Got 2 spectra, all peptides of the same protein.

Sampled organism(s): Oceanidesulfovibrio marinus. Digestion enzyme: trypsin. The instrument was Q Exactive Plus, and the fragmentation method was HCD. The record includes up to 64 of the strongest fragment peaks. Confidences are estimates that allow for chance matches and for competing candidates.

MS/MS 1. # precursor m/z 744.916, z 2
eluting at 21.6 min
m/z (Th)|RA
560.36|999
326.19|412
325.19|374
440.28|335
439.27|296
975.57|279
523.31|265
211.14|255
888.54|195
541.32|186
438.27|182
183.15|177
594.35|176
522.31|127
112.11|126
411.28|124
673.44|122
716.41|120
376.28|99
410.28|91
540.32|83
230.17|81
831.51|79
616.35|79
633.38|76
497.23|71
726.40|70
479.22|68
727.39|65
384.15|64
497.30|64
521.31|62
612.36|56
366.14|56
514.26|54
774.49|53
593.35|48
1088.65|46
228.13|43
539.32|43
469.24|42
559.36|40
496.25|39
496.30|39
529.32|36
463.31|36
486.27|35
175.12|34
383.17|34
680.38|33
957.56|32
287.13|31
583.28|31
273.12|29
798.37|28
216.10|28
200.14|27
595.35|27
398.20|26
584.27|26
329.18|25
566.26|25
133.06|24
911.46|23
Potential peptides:
#1 GAGTNLSGGTIPSK(+229.16) [very strong, 99%]
Peak assignments: y1 376.28 | y2 463.31 | y3 560.36 | y4 673.44 | y5 774.49 | y6 831.51 | y7 888.54 | y8 975.57 | y9 1088.65 | b4 287.13 | b6 514.26 | y8-H2O 957.56 | b5-H2O 383.17 | b5-NH3 384.15 | b6-H2O 496.25 | b6-NH3 497.23 | b7-H2O 583.28 | b7-NH3 584.27 | b10-H2O 798.37 | b11-H2O 911.46 | a6 486.27 | int(GGT) 216.10 | int(GTN) 273.12 | int(TNL) 329.18 | intact tag 230.17

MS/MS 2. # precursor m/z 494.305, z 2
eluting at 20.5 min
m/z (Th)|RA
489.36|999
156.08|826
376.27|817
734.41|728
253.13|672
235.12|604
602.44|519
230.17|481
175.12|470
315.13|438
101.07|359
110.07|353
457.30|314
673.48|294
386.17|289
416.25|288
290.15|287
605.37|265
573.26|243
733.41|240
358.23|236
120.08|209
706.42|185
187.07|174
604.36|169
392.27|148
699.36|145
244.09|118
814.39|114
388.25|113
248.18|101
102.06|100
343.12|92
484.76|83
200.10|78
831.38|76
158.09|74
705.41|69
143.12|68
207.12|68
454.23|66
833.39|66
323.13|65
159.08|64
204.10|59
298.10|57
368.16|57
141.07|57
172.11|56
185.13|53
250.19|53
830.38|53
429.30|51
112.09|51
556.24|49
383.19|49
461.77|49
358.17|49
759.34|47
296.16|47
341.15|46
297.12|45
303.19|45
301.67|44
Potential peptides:
#1 ADQALLK(+229.16) [very strong, 98%]
Peak assignments: y1 376.27 | y2 489.36 | y3 602.44 | y4 673.48 | b2 187.07 | b3 315.13 | b4 386.17 | b3-H2O 297.12 | b3-NH3 298.10 | b4-H2O 368.16 | a2 159.08 | a4 358.17 | imm. Q 101.07 | intact tag 230.17

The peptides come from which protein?
FAD-binding protein (DQK91_10490, A0A6P1ZFW2).

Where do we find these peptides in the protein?
ADQALLK (2-8), GAGTNLSGGTIPSK (71-84).

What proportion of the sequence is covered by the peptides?
They cover 5% of the protein, 21 of its 463 residues.